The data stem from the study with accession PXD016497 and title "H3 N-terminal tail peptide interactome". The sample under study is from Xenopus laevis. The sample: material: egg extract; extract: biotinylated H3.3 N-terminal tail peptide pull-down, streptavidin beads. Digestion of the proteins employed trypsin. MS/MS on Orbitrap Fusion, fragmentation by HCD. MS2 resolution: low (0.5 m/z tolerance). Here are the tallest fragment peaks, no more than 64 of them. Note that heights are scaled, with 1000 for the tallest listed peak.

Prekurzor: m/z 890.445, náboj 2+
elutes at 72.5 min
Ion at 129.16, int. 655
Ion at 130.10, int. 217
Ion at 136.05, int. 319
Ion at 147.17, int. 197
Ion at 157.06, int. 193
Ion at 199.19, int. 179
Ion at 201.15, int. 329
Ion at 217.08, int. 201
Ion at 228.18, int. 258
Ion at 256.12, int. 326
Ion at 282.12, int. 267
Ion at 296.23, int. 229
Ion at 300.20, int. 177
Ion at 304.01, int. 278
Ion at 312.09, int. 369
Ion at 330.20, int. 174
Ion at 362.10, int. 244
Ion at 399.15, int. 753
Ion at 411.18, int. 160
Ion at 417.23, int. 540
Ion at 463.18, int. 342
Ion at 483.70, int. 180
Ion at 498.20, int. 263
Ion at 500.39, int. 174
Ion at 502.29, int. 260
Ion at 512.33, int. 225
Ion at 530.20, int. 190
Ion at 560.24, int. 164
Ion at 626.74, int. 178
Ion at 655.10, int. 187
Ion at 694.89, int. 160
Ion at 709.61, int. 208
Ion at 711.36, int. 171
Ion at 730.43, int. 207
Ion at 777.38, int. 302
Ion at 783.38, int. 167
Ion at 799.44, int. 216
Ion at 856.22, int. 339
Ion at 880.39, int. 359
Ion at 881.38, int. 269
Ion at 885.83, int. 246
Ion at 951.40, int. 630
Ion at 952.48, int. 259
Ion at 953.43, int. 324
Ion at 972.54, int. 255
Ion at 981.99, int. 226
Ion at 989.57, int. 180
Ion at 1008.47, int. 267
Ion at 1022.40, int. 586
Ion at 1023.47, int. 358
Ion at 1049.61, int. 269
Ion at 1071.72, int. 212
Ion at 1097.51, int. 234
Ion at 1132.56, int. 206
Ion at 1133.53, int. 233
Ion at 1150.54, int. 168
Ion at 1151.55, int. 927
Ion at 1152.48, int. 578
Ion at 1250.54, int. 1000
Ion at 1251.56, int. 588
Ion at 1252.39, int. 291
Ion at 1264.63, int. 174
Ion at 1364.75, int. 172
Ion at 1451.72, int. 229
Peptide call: LSESIVEAACNSLTTNK
Estimated probability: 99%
Mods: none | Molecular formula: C73H126N20O29S | Source protein: Ankyrin repeat domain-containing protein 17 (LOC108711102, A0A1L8HVD9) | Location: 1668-1684 | Organism: Xenopus laevis | Measured neutral mass: 1778.875 Da | Stretches of unproven order: L1-S2, N11-L13, T15-N16
Identified fragments: 1250.54 is y12+, 1151.55 is y11+, 399.15 is b4-H2O+, 129.16 is y1-H2O+, 951.40 is y9+, 1251.56 is y12+ 13C, 1022.40 is y10+, 1152.48 is y11+ 13C, 417.23 is b4+, 312.09 is b3-H2O+, 880.39 is y8+, 1023.47 is y10+ 13C, 463.18 is y4+, 201.15 is b2+, 777.38 is y7+, 502.29 is a5+, 952.48 is y9+ 13C, 362.10 is y3+, 1133.53 is y11-H2O+, 512.33 is b5-H2O+, 730.43 is a7+, 147.17 is y1+, 530.20 is b5+, 330.20 is b3+